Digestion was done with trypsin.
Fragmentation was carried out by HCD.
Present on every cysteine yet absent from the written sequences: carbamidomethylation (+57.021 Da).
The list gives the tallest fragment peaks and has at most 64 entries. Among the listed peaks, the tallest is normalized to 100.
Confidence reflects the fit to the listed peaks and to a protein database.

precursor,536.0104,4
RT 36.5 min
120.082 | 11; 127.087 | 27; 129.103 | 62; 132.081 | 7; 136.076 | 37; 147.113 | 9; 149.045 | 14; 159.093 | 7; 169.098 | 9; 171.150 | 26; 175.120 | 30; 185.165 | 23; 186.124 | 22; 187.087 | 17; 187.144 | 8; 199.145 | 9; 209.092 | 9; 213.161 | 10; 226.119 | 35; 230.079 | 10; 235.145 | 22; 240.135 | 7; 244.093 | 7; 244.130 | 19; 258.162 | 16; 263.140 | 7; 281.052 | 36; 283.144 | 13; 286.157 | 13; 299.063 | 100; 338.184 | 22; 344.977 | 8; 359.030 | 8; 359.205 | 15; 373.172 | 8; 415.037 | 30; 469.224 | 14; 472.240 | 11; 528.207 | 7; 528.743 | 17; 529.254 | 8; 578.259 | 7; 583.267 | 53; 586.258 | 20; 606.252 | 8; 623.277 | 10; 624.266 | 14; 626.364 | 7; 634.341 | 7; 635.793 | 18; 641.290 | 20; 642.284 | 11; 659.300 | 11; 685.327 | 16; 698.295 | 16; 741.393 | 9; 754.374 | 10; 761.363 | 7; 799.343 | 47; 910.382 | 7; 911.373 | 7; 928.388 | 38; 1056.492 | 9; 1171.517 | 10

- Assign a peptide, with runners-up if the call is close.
  GGDQTSLLVVDKETDNMYR - almost certain

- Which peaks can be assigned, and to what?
  immonium Y	136.076
y1	175.120
b3	230.079
y2	338.184
internal DKE	373.172
y3	469.224
internal VDKE	472.240
b6-H2O	528.207
y8²⁺	528.743
y4	583.267
y9²⁺	586.258
y10²⁺	635.793
b7-H2O	641.290
b7	659.300
y11²⁺	685.327
y5	698.295
b8-H2O	754.374
y6	799.343
y7-H2O	910.382
y7	928.388
y9	1171.517

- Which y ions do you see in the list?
  y1, y2, y3, y4, y5, y6, y7, y8, y9, y10 and y11.

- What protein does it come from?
  Na(+)/H(+) exchange regulatory cofactor NHE-RF3 (PDZK1, Q5T2W1), residues 311 to 329 (shared; other genes: 1).

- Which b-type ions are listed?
  b3 and b7.